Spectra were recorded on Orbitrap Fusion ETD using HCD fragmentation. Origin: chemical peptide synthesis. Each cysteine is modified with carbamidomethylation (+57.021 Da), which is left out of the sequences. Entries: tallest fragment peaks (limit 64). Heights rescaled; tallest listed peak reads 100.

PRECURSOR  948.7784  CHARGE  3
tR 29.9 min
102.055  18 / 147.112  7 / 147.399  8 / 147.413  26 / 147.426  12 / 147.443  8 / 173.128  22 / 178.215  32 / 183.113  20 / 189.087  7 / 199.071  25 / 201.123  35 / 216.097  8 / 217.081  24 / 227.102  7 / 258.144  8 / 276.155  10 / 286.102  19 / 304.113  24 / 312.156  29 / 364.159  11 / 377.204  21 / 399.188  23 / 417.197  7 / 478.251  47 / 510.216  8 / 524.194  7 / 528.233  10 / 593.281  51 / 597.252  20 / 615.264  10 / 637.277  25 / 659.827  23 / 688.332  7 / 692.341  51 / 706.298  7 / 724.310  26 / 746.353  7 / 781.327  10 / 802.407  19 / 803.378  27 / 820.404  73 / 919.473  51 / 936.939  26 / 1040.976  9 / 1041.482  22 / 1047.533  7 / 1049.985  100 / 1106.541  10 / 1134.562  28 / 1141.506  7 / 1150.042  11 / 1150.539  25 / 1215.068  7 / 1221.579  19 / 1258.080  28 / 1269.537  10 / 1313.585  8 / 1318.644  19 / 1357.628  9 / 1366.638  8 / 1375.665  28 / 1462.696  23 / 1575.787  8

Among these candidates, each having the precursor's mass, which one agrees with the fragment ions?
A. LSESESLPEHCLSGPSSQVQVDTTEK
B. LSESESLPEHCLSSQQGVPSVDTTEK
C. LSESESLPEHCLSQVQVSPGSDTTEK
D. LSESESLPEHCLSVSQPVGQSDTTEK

A, that is, LSESESLPEHCLSGPSSQVQVDTTEK.

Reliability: 99%
Assigned peaks: 102.055 (E immonium) | 147.112 (y1) | 173.128 (a2) | 183.113 (b2-H2O) | 189.087 (internal-SE-CO) | 199.071 (internal-SE-H2O) | 201.123 (b2) | 216.097 (internal-SQ) | 217.081 (internal-SE) | 227.102 (internal-PE) | 258.144 (y2-H2O) | 276.155 (y2) | 286.102 (internal-SES-H2O) | 304.113 (internal-SES) | 312.156 (b3-H2O) | 364.159 (internal-PEH) | 377.204 (y3) | 399.188 (b4-H2O) | 417.197 (b4) | 478.251 (y4) | 524.194 (internal-PEHC) | 528.233 (b5-H2O) | 593.281 (y5) | 615.264 (b6-H2O) | 637.277 (internal-PEHCL) | 659.827 (y12^2) | 688.332 (y13^2) | 692.341 (y6) | 724.310 (internal-PEHCLS) | 746.353 (b7) | 803.378 (y7-NH3) | 820.404 (y7) | 919.473 (y8) | 936.939 (y17^2) | 1040.976 (y19-H2O^2) | 1041.482 (y19-NH3^2) | 1047.533 (y9) | 1049.985 (y19^2) | 1106.541 (y20^2) | 1134.562 (y10) | 1150.042 (y21^2) | 1150.539 (y21^2 iso1) | 1221.579 (y11) | 1258.080 (y23^2) | 1269.537 (b11) | 1313.585 (y24-H2O^2) | 1318.644 (y12) | 1375.665 (y13) | 1462.696 (y14) | 1575.787 (y15)